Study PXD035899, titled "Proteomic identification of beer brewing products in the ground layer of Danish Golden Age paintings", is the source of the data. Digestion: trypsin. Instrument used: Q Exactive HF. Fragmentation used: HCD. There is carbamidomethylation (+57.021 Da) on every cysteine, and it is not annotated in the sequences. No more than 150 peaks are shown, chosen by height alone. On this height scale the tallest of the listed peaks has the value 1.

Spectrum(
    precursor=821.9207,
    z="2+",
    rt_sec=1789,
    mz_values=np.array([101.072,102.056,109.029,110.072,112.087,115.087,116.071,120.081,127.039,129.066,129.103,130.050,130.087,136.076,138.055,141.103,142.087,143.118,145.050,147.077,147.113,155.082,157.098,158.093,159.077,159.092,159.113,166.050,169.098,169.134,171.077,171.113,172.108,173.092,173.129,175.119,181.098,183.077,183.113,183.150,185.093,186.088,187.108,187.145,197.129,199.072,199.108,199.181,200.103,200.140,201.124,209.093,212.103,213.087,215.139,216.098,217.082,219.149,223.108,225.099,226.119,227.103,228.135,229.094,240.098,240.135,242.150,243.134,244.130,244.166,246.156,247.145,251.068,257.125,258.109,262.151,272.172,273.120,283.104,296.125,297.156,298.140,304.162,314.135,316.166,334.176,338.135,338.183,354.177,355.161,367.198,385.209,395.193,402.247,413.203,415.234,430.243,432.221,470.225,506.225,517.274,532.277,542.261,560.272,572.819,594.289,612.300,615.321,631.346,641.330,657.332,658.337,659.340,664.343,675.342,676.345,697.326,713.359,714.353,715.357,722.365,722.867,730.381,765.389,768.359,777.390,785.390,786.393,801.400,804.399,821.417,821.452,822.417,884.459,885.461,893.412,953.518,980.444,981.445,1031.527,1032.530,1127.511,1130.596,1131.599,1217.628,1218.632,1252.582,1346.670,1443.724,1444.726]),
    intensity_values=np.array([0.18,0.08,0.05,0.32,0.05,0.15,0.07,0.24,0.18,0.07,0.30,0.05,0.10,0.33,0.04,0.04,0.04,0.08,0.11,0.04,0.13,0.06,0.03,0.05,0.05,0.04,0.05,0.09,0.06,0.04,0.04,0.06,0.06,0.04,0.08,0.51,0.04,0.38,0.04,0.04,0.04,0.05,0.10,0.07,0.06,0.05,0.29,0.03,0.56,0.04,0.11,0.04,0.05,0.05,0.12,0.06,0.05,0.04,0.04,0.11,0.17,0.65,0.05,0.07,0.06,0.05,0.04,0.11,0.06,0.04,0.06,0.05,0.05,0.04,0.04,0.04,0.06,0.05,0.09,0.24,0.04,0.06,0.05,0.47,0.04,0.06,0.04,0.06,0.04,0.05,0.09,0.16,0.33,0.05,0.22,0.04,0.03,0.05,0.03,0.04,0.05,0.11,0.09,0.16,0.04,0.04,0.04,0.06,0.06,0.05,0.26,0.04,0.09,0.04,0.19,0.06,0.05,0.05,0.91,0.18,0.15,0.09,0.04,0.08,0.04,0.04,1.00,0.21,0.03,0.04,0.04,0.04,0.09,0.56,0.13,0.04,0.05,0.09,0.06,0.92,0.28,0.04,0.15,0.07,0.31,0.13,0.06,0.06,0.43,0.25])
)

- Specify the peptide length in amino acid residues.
  The peptide is 15 residues long.

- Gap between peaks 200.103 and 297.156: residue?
  The gap is 97.053, which matches proline (P), residue mass 97.053.

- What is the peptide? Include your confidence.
  AQPESVFVAGPQQQ(+0.98)R [good, 95%]

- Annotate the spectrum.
  785.390 [y7], 1031.527 [y9], 714.353 [y6], 227.103 [internal-PE], 200.103 [b2], 884.459 [y8], 175.119 [y1], 314.135 [internal-PES], 1443.724 [y13], 183.077 [b2-NH3], 1217.628 [y11], 199.108 [internal-PE-CO], 1032.530 [y9 isotope], 657.332 [y5], 1444.726 [y13 isotope], 120.081 [imm F], 296.125 [internal-PES-H2O], 413.203 [internal-PESV], 786.393 [y7 isotope], 101.072 [imm Q], 715.357 [y6 isotope], 226.119 [internal-QP], 560.272 [internal-PESVF], 722.365 [y13++], 1130.596 [y10], 885.461 [y8 isotope], 1218.632 [y11 isotope], 187.108 [internal-SV], 722.867 [y13++ isotope], 659.340 [internal-PESVFV], 102.056 [imm E], 143.118 [internal-VA-CO], 129.066 [internal-AG], 1131.599 [y10 isotope], 1346.670 [y12], 334.176 [internal-SVF], 155.082 [internal-GP], 172.108 [a2], 169.098 [internal-SV-H2O], 171.113 [internal-VA], 159.113 [internal-SV-CO], 432.221 [y3], 158.093 [y1-NH3], 697.326 [y6-NH3], 304.162 [y2], 713.359 [y13-H2O++], 112.087 [imm R-NH3], 247.145 [internal-VF], 355.161 [internal-QPE], 217.082 [internal-ES], 199.072 [internal-ES-H2O], 228.135 [internal-VAG], 257.125 [internal-QQ], 354.177 [internal-PQQ], 768.359 [y7-NH3], 594.289 [b6-H2O], 612.300 [b6], 777.390 [y14-H2O++], 209.093 [internal-PE-H2O], 316.166 [internal-SVF-H2O], 658.337 [y5 isotope], 297.156 [b3], 219.149 [internal-VF-CO], 258.109 [internal-QQ(+0.98)]

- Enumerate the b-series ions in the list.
  b2, b3 and b6.

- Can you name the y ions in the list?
  y1, y2, y3, y5, y6, y7, y8, y9, y10, y11, y12 and y13.

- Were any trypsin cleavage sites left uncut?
  None were missed.